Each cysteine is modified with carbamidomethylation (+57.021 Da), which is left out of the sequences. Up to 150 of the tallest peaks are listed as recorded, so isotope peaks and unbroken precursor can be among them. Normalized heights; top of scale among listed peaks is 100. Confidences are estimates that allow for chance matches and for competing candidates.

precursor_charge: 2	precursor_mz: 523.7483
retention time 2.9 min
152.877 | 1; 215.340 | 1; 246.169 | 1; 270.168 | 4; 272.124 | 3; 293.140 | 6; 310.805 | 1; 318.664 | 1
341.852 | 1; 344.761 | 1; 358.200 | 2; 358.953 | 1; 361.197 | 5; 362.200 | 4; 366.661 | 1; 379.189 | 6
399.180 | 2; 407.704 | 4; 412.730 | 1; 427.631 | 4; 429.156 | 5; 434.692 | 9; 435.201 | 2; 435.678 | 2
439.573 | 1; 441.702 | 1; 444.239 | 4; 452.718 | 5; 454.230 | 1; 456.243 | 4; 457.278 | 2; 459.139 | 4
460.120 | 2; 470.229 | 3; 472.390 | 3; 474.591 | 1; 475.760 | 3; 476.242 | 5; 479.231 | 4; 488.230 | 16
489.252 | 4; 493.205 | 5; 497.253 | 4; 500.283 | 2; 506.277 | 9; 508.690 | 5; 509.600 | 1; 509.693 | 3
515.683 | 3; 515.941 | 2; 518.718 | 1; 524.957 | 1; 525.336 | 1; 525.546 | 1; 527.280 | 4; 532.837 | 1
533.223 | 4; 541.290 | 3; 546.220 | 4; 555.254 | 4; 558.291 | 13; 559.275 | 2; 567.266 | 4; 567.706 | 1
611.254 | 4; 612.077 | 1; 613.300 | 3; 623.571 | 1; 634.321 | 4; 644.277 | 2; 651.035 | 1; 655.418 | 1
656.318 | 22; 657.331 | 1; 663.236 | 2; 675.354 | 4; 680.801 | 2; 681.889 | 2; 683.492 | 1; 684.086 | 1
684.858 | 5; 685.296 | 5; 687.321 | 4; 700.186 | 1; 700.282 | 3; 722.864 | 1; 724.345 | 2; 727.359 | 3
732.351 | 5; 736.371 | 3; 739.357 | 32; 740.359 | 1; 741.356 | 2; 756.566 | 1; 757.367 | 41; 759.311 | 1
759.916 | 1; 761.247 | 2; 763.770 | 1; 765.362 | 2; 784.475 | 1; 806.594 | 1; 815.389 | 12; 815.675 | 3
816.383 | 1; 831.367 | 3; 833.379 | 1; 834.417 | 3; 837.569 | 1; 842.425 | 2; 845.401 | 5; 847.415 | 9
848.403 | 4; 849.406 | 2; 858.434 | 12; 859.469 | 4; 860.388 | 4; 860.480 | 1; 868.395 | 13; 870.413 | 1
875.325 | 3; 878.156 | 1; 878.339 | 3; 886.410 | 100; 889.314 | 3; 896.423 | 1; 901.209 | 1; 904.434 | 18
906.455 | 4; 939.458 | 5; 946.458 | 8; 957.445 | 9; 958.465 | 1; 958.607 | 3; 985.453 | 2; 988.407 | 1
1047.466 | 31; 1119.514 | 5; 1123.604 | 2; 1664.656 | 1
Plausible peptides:
1) KEETPATEAA (0.98)
Modifications: none; Elemental formula: C43H71N11O19; Calculated mass: 1045.4928 Da; Precursor mass error: -10.2 ppm; Intensity explained: 42%; Cleavages seen: 6 of 9; Species: Periconia digitata; Termini: one end was not made by the enzyme; Residues the ladder does not order: K1-T4
Marked peaks:
272.124: y3-H2O
293.140: b5^2
379.189: b7^2
435.201: b8-NH3^2
470.229: b4-H2O
479.231: b9^2
488.230: b4
559.275: y6
567.266: b5-H2O
656.318: b6
739.357: b7-H2O
740.359: b7-H2O 13C
757.367: b7
868.395: b8-H2O
886.410: b8
939.458: b9-H2O
957.445: b9

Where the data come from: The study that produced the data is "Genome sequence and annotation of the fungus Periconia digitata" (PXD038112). The sample derives from Periconia digitata. Experimental condition: strain: Y3 (CNCM I-4278); material: mycelium. Digestion of the proteins employed trypsin. Source instrument: timsTOF Pro.